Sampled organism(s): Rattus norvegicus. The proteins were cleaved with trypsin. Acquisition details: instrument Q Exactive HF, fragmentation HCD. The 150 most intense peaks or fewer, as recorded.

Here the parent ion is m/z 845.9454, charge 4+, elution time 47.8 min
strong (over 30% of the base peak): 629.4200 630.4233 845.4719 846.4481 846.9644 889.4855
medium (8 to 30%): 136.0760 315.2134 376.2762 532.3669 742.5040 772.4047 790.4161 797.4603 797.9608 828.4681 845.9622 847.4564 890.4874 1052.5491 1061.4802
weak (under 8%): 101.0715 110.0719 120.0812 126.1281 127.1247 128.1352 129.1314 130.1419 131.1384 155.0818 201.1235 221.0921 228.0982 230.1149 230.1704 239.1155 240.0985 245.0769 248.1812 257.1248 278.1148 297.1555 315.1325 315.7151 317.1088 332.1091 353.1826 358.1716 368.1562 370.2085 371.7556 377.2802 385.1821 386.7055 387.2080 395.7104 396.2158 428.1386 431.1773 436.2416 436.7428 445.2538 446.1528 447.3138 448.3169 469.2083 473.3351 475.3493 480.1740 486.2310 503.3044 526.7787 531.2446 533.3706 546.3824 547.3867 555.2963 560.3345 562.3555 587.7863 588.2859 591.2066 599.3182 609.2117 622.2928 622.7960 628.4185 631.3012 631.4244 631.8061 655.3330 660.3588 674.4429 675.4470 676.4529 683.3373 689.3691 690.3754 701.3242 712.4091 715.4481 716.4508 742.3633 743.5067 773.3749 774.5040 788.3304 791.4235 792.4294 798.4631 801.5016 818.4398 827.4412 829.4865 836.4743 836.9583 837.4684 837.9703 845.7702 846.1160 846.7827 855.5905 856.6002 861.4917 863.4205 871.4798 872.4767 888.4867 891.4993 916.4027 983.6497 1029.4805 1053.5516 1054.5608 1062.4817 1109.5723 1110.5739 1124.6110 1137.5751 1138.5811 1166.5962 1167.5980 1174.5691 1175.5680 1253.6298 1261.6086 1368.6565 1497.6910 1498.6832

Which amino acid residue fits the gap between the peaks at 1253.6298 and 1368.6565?
gap=115.0267; residue=aspartate (D); residue mass=115.0269

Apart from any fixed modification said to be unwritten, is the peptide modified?
Yes. Modification list: a TMT 6/10/11-plex tag on the N-terminus and a TMT 6/10/11-plex tag on K28.

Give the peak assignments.
imm(Q) = 101.07, reporter ion = 126.13, reporter ion = 127.12, reporter ion = 128.14, reporter ion = 129.13, reporter ion = 130.14, reporter ion = 131.14, imm(Y) = 136.08, internal PG = 155.08, internal TV = 201.12, internal YG = 221.09, internal TQ = 230.11, tag ion = 230.17, internal DE = 245.08, internal QQ = 257.12, internal YGG = 278.11, y4^2 = 315.21, y4^2 isotope = 315.72, internal GGSD = 317.11, internal SDE = 332.11, internal TQQ = 358.17, internal QQL = 370.21, y5^2 = 371.76, y1 = 376.28, y1 isotope = 377.28, internal QQQ = 385.18, internal LSDD = 431.18, y2 = 475.35, internal TQQQ = 486.23, b3 = 503.30, y3 = 532.37, y3 isotope = 533.37, y4 = 629.42, y4 isotope = 630.42, y4 2nd isotope = 631.42, b5 = 689.37, b5 isotope = 690.38, y5 = 742.50, y5 isotope = 743.51, b6-H2O = 772.40, b6 = 790.42, b6 isotope = 791.42, b6 2nd isotope = 792.43, y6 = 855.59, y6 isotope = 856.60, a7 = 861.49, b7-H2O = 871.48, b7-H2O isotope = 872.48, b7 = 889.49, b7 isotope = 890.49, y7 = 983.65, b8 = 1052.55, b8 isotope = 1053.55, b8 2nd isotope = 1054.56, b9 = 1109.57, b9 isotope = 1110.57, b10 = 1166.60, b10 isotope = 1167.60, b11 = 1253.63, b12 = 1368.66, b13 = 1497.69, b13 isotope = 1498.68

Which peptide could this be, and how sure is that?
[+229.1629]-SSVGETVYGGSDELSDDITQQQLLPGVK[+229.1629]
Assignment confidence: almost certain
Competing matches: n/a

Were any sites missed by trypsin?
None.